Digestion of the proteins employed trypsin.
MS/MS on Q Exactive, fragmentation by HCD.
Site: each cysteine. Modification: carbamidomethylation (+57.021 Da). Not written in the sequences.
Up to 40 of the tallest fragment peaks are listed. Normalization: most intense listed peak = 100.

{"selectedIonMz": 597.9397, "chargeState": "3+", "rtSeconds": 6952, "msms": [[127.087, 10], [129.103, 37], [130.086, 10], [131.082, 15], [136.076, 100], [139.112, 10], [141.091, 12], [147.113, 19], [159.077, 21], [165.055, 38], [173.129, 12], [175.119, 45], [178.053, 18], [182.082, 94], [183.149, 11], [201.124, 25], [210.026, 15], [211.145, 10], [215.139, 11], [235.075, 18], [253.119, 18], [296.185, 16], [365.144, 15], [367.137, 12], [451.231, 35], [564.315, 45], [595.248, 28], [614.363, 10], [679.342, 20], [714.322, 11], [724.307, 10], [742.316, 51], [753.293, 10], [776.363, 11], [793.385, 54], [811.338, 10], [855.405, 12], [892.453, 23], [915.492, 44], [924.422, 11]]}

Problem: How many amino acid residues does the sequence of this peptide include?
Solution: The peptide has 15 residues.

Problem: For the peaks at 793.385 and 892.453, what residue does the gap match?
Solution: Subtraction gives 99.068, which matches the residue mass of valine (V) (99.068).

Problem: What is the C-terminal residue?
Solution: Arginine [R].

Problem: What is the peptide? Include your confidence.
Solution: GM[+15.9949]SIM[+15.9949]NSFVNDLFER [99%]

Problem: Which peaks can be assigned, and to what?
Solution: y1 175.119; y3 451.231; y4 564.315; y5 679.342; y6 793.385; y7 892.453; b7 753.293; y6-NH3 776.363